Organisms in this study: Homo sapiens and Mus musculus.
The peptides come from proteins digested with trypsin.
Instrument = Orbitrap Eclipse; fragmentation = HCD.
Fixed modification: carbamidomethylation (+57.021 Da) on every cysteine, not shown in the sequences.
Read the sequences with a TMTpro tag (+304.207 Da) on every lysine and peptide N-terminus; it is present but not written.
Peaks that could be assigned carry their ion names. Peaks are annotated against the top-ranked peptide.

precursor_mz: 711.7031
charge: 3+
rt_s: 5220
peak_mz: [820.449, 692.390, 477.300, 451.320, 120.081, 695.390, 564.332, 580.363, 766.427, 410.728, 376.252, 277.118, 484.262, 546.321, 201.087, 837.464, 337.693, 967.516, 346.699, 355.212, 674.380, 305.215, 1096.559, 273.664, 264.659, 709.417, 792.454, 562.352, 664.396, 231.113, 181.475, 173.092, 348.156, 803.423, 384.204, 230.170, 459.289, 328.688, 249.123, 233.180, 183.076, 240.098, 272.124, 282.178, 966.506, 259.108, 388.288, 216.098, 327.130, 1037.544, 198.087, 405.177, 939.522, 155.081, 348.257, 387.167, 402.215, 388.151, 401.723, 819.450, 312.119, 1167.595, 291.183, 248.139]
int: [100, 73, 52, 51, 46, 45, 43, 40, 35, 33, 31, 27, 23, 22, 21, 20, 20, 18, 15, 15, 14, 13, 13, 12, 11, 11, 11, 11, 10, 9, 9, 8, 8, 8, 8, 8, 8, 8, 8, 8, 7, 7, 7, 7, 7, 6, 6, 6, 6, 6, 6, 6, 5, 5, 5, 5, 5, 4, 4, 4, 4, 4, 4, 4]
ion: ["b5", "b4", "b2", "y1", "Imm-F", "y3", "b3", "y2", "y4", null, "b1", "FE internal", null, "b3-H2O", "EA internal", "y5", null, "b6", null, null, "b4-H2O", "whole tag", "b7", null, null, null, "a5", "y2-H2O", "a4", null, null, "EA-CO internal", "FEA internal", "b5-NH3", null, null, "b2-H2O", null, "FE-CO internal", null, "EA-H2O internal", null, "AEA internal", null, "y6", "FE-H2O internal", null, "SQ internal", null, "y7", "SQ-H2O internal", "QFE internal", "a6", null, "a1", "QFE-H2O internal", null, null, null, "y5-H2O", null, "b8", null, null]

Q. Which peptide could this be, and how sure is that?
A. ATSQQFEAEAADEK
Assignment confidence: almost certain

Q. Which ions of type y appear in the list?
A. y1, y2, y3, y4, y5, y6 and y7.